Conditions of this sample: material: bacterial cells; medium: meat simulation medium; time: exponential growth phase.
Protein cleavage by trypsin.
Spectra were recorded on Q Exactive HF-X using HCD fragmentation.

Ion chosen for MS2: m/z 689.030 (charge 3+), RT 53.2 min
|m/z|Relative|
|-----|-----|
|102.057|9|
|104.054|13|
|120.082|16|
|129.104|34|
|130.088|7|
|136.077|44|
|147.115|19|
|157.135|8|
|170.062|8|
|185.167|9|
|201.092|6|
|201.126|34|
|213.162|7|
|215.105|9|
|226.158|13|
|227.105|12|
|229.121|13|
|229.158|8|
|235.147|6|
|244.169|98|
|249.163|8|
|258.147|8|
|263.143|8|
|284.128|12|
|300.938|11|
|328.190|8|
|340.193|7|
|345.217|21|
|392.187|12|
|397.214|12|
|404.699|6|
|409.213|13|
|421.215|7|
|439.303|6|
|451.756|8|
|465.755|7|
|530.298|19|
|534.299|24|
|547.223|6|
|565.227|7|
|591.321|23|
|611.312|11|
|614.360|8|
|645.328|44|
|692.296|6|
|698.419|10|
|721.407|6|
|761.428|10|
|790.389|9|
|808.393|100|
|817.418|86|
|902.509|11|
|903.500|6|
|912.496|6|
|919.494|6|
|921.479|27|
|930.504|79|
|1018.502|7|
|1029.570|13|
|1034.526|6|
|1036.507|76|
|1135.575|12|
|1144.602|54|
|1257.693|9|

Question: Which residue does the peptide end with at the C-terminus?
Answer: Lysine (K).

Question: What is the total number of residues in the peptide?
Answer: 18 residues in total.

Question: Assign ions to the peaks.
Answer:
| m/z | ion |
|---|---|
| 147.115 | y1+ +K |
| 244.169 | y2+ +P |
| 345.217 | y3+ +T |
| 530.298 | y5+ +NA |
| 645.328 | y6+ +D |
| 808.393 | y7+ +Y |
| 404.699 | y7++ |
| 921.479 | y8+ +I |
| 1036.507 | y9+ +D |
| 1135.575 | y10+ +V |
| 258.147 | b2+ +KE |
| 421.215 | b3+ +Y |
| 534.299 | b4+ +L |
| 591.321 | b5+ +G |
| 817.418 | b7+ +PE |
| 409.213 | b7++ |
| 930.504 | b8+ +L |
| 465.755 | b8++ |
| 1029.570 | b9+ +V |
| 1144.602 | b10+ +D |
| 1257.693 | b11+ +I |
| 129.104 | y1-H2O+ |
| 130.088 | y1-NH3+ |
| 226.158 | y2-H2O+ |
| 328.190 | y3-NH3+ |
| 790.389 | y7-H2O+ |
| 1018.502 | y9-H2O+ |
| 912.496 | b8-H2O+ |
| 902.509 | a8+ |
| 185.167 | int(LV-CO) |
| 201.126 | int(DI-CO) |
| 213.162 | int(LV) |
| 215.105 | int(VD) |
| 227.105 | int(PE) |
| 229.121 | int(DI) |
| 284.128 | int(GPE) |
| 340.193 | int(PEL) |
| 392.187 | int(DIY) |
| 397.214 | int(LGPE) |
| 102.057 | Imm-E |
| 136.077 | Imm-Y |

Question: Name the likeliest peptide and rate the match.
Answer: KEYLGPELVDIYDNATPK
Conf.: very strong
Alternatives: none